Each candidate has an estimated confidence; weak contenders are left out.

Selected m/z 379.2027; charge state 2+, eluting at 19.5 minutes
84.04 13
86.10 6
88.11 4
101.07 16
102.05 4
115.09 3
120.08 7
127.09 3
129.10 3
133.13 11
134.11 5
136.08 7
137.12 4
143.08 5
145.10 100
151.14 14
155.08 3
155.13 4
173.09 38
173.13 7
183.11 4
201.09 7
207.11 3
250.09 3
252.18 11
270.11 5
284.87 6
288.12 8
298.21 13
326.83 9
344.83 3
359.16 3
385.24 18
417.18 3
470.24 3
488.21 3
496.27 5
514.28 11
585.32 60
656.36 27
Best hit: TAAESFK[Label:2H(4)] (prob. 90%)
Modified residues: a SILAC label on K7
Elemental formula: C33H48[2H]4N8O12
Theoretical neutral mass: 756.3956 Da
Precursor mass error: -6.2 ppm
Explained intensity: 78%
Bonds covered: 6 of 6
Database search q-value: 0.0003
Protein match: Protein disulfide-isomerase (P4HB, P07237)
Residues: 277-283
Species: Homo sapiens
Residues whose order the peaks leave open: none
Fragment ions: 151.14 y1; 298.21 y2; 385.24 y3; 514.28 y4; 585.32 y5; 656.36 y6; 173.09 b2; 133.13 y1-H2O; 134.11 y1-NH3; 496.27 y4-H2O; 155.08 b2-H2O; 145.10 a2; 115.09 internal AA-CO; 143.08 internal AA; 201.09 internal AE; 270.11 internal AES-H2O; 288.12 internal AES; 359.16 internal AAES; 84.04 imm. E-H2O; 102.05 imm. E; 120.08 imm. F

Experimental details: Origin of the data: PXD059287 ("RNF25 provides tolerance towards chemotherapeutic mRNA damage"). Sampled organism(s): Homo sapiens. SILAC HAP1 lysates (RIPA, 500 mM NaCl, sonication) pooled 1:1:1, acetone precipitated, trypsin digested; diGly antibody or TiO2 enrichment, SCX fractionation, StageTips; nanoLC C18 55 cm, DDA top15 HCD on Orbitrap. Conditions of this sample: strain: HAP1; material: cells; dose: 5 µM; time: 4 hours; extract: diGly (ubiquitin remnant) peptide enrichment. Protease used: trypsin. Spectra were acquired by HCD fragmentation; the instrument was Q Exactive Plus.